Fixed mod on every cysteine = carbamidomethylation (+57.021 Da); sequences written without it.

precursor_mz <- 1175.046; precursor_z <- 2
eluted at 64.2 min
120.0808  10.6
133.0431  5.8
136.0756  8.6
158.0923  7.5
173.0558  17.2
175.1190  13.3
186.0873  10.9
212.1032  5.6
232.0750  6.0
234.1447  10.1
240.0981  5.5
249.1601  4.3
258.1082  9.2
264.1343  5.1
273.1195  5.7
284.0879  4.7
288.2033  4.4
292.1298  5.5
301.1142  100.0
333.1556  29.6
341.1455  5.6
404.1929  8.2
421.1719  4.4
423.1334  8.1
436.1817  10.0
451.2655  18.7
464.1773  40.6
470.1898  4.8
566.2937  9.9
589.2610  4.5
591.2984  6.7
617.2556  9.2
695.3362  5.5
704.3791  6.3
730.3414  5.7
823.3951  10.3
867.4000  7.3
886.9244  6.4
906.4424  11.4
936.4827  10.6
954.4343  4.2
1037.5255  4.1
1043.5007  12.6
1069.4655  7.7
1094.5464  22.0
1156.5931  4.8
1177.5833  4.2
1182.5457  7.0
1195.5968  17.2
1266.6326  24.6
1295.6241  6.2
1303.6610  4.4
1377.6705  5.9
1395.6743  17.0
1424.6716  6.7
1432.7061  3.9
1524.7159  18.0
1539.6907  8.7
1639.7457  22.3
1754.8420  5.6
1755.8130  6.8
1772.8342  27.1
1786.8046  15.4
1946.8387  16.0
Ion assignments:
- y2, 234.1447
- y5, 591.2984
- y6, 704.3791
- y8, 906.4424
- y9, 1043.5007
- y10, 1156.5931
- y11, 1303.6610
- y12, 1432.7061
- y15, 1772.8342
- y15++, 886.9244
- b1, 173.0558
- b2, 301.1142
- b3, 464.1773
- y15-NH3, 1755.8130
- b2-NH3, 284.0879
- a2, 273.1195
- a3, 436.1817
- internal PN, 212.1032
- internal QY-CO, 264.1343
- internal QY, 292.1298
- internal PNE, 341.1455
- internal PNEE, 470.1898
- internal PNEEF, 617.2556
- internal PNEEFL, 730.3414
- immonium F, 120.0808
- immonium Y, 136.0756
First choice: [Carbamyl]-EQYIPNEEFLHSDLLEDSK
Probability correct: 0.99
PTMs: carbamylation on the N-terminus | Molecular formula: C103H153N25O38 | Calculated monoisotopic mass: 2348.0808 Da | Source protein: Arylamine N-acetyltransferase 1 (NAT1, P18440) | Residues whose order the peaks leave open: P5-E7, S12-D13, L15-D17, S18-K19

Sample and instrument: Derived from Homo sapiens. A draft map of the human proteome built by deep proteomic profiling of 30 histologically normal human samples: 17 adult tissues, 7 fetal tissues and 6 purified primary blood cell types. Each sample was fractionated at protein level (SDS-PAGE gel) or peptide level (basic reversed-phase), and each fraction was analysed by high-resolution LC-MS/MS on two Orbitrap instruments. Conditions of this sample: clinical group: histologically normal; time: adult; material: CD4+ T cells; extract: basic reversed-phase peptide fractionation; method: basic reversed-phase fractionation, LTQ Orbitrap Elite; fraction: 15. Cleavage enzyme: trypsin. MS/MS fragmentation: HCD.